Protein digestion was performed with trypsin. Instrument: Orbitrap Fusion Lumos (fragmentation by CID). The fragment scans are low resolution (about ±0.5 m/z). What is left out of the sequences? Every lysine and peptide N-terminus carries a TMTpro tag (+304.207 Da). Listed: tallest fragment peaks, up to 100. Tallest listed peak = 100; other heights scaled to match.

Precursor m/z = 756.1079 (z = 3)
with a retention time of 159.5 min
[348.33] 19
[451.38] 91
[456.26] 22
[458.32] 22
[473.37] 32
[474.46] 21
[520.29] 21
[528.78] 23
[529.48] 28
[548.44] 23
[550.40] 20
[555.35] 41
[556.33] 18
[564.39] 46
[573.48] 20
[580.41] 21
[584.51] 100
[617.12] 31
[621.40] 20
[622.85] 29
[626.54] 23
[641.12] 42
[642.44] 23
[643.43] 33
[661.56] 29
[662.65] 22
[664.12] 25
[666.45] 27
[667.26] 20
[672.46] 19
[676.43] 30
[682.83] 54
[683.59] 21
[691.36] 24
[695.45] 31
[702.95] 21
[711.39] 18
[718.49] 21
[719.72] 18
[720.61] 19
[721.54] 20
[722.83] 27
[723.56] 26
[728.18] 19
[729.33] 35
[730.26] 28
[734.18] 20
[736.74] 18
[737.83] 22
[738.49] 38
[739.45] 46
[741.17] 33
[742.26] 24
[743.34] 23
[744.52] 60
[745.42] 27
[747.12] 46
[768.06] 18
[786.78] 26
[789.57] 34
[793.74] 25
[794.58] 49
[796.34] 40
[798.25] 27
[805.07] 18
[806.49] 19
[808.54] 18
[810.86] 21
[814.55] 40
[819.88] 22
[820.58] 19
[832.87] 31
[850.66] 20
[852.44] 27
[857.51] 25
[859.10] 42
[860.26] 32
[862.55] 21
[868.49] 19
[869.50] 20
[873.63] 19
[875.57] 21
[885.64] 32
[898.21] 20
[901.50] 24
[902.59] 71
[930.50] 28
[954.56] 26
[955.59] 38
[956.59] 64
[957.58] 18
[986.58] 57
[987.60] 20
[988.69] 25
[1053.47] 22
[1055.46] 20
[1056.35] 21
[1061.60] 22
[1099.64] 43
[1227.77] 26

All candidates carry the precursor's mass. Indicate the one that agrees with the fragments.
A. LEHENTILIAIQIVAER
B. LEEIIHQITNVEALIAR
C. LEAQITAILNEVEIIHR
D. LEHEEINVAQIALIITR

Final answer: B, LEEIIHQITNVEALIAR. The b and y ions that match come to 3 for A, 21 for B, 3 for C and 5 for D.

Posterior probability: 99%
Labelled peaks:
* 520.29 = b6²⁺
* 550.40 = y10²⁺
* 584.51 = b7²⁺
* 617.12 = y16³⁺
* 641.12 = b8²⁺
* 672.46 = y6
* 676.43 = b3
* 682.83 = y12²⁺
* 691.36 = b9²⁺
* 739.45 = y13²⁺
* 789.57 = b4
* 796.34 = y14²⁺
* 798.25 = b11²⁺
* 862.55 = b12²⁺
* 885.64 = y8
* 898.21 = b13²⁺
* 902.59 = b5
* 954.56 = b14²⁺
* 986.58 = y9
* 987.60 = y9 iso1
* 1099.64 = y10
* 1227.77 = y11